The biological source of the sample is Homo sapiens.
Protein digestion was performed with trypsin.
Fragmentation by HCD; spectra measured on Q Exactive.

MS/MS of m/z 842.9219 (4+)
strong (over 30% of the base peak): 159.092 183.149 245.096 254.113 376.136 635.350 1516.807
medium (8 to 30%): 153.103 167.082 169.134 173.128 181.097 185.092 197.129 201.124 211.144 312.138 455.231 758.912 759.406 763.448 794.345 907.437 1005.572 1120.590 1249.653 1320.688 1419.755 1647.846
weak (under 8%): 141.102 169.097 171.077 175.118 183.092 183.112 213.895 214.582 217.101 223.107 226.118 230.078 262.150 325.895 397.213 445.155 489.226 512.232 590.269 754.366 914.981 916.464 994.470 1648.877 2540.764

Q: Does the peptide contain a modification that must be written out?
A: Yes, namely oxidation on M15.

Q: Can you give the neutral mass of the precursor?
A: Taking the proton mass 1.00728 off the m/z and then multiplying by 4 gives 3367.658 Da.

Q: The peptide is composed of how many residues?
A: Residues: 29.

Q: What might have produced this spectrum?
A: NDKSYWLSTTAPLPM(ox)MPVAEDEIKPYISR
Assignment confidence: probable, 85%
Other candidates: NDKSYWLSTTAPLPMM(ox)PVAEDEIKPYISR [unlikely, 10%]
Too few site-determining ions to place the modification firmly.

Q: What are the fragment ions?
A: y1 at 175.118; y2 at 262.150; y5 at 635.350; y6 at 763.448; y8 at 1005.572; y9 at 1120.590; y10 at 1249.653; y11 at 1320.688; y12 at 1419.755; y13 at 1516.807; y13 2+ at 758.912; y14 at 1647.846; b2 at 230.078; b4 2+ at 223.107; b6 at 794.345; b7 at 907.437; b8 at 994.470; b3-NH3 2+ at 171.077; b5-H2O at 590.269; b8-NH3 2+ at 489.226; AP-CO internal at 141.102; AP internal at 169.097; PV-CO internal at 169.134; LS-CO internal at 173.128; LS-H2O internal at 183.112; PL-CO internal at 183.149; PV internal at 197.129; LS internal at 201.124; PL internal at 211.144; PM(ox)-CO internal at 217.101; PM(ox) internal at 245.096; PM(ox)M internal at 376.136; PVAE internal at 397.213; AEDE internal at 445.155; PLPM(ox) internal at 455.231; Imm-W at 159.092

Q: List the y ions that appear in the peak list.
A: y1, y2, y5, y6, y8, y9, y10, y11, y12, y13 and y14.

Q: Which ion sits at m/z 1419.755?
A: m/z 1419.755 is assigned as y12, that is, the last 12 residues (VAEDEIKPYISR), charge 1+.

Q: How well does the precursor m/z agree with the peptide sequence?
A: theoretical_mz=842.9190; error=+3.5 ppm.

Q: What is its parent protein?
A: Collagen alpha-2(IV) chain (COL4A2, P08572), residues 1561 to 1589.